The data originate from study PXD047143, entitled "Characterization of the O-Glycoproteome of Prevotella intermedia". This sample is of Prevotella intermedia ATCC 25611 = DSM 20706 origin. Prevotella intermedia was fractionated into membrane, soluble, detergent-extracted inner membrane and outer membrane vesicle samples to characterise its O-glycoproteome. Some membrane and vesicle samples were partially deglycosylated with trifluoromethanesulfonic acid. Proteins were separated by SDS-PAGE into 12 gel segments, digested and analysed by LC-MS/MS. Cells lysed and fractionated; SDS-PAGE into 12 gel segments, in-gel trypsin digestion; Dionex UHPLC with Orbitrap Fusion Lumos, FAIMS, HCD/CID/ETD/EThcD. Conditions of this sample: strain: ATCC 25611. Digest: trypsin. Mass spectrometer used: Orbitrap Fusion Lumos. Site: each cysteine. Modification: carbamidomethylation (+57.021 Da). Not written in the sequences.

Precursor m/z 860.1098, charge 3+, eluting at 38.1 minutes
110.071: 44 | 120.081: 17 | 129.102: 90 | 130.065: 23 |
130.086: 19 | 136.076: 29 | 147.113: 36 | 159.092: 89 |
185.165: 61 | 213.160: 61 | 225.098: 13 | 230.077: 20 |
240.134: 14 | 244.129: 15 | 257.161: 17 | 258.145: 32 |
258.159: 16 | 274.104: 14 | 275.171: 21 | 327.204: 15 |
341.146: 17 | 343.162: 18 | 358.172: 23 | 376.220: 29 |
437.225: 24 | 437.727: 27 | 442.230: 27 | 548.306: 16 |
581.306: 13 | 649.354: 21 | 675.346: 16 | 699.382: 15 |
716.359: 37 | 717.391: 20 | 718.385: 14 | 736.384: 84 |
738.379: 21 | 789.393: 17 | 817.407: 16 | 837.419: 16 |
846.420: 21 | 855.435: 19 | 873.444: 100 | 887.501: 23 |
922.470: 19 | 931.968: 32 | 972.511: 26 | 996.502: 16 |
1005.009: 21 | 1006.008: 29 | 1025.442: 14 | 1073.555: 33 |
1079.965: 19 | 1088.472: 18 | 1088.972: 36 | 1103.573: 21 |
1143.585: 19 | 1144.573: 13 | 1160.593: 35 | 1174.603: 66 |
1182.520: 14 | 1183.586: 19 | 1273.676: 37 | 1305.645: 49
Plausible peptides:
#1 VLNDKFGITDGLMTTVHSTTATQK	confident
Matched intensity: 73% | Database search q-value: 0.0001 | Precursor neutral mass: 2577.308 Da | Order not fixed by the main ion series: V1-L2, G7-I8, T9-D10, T20-A21
Assigned peaks: 110.07 -> imm(H) | 120.08 -> imm(F) | 129.10 -> y1-H2O | 130.09 -> y1-NH3 | 147.11 -> y1 | 185.17 -> a2 | 213.16 -> b2 | 225.10 -> int. HS | 230.08 -> int. ND | 244.13 -> int. DK | 257.16 -> y2-H2O | 258.15 -> y2-NH3 | 274.10 -> int. TDG | 275.17 -> y2 | 327.20 -> b3 | 343.16 -> int. LND | 358.17 -> int. NDK | 376.22 -> y3 | 437.23 -> y8^2 | 437.73 -> y8^2 iso1 | 442.23 -> b4 | 548.31 -> y5 | 649.35 -> y6 | 699.38 -> b6-H2O | 717.39 -> b6 | 736.38 -> y7 | 738.38 -> y14^2 | 789.39 -> y22^3 | 837.42 -> y16-H2O^2 | 846.42 -> y16^2 | 855.44 -> y8-H2O | 873.44 -> y8 | 887.50 -> b8 | 922.47 -> y18-H2O^2 | 972.51 -> y9 | 1005.01 -> y19^2 | 1073.56 -> y10 | 1103.57 -> b10 | 1160.59 -> b11 | 1174.60 -> y11 | 1183.59 -> y22^2 | 1273.68 -> b12 | 1305.65 -> y12